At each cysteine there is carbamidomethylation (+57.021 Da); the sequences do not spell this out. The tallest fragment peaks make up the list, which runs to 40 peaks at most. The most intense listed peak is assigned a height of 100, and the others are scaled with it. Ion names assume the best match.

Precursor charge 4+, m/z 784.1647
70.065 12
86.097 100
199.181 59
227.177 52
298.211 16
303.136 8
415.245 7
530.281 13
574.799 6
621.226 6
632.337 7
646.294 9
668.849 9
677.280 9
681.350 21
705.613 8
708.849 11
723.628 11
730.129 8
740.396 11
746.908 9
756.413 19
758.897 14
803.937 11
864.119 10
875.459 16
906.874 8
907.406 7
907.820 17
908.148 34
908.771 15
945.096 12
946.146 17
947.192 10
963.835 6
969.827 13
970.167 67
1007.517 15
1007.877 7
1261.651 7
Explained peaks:
632.337,y11^2
875.459,y24^3
907.820,y25^3 +P
946.146,y26^3 +D
969.827,y27^3 +A
1007.517,y28^3 +L
227.177,b2 +LL
298.211,b3 +A
708.849,b14^2
681.350,y12-17^2
199.181,a2
70.065,imm P
86.097,imm L/I
908.148,y25^3 13C
Proposed peptides:
1. LLADPTGAFGKETDLLLDDSLVSLFGNRR	highly likely
Modifications: none
Formula: C139H225N37O45
Precursor error: -5.0 ppm
Intensity explained: 56%
Cleavages seen: 7 of 28
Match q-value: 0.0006
Protein: Peroxiredoxin-5 (A0A9L0TGT9)
Protein's organism: Equus caballus
Precursor neutral mass: 3132.630 Da

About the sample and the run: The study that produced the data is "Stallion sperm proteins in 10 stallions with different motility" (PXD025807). Source species: Equus caballus. Sample details: material: spermatozoa; method: reversed-phase UHPLC, positive ESI, Q-TOF, auto MS/MS, label-free. Digestion was done with trypsin. Fragmentation | CID.